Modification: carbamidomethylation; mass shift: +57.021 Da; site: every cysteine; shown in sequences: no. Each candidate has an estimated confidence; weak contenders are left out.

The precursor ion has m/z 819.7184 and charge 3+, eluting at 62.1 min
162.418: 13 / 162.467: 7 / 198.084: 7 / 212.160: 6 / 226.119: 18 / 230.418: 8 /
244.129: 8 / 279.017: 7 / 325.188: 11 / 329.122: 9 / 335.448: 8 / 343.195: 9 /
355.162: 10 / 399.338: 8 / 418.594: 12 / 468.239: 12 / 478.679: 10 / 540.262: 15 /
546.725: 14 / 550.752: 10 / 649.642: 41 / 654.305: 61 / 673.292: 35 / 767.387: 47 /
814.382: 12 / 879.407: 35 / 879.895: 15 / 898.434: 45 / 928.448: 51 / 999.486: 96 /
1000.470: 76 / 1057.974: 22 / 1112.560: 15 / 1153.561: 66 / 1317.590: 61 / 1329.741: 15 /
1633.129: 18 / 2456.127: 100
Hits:
- DKVDLEHQCGYITMLNHNNR, 99%
Mods: only the fixed ones; Molecular formula: C102H161N33O34S2; Cleavages seen: 10 of 19; Residues the ladder does not order: D1-K2, L5-E6, H7-Y11, H17-R20
Identified fragments: b2-H2O at 226.12, b2 at 244.13, b3-H2O at 325.19, b3 at 343.20, y4 at 540.26, y5 at 654.31, b11 2+ at 673.29, y6 at 767.39, y14 2+ at 879.41, y7 at 898.43, y8 at 999.49, y16 2+ at 1000.47, y17 2+ at 1057.97, y9 at 1112.56

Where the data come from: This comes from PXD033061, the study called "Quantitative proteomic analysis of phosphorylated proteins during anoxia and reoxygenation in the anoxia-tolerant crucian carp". The sample was obtained from Carassius carassius. Experimental condition: material: brain; extract: phosphopeptides (TiO2 enrichment). The peptides result from digestion with trypsin. Measurements were performed with Q Exactive as the instrument.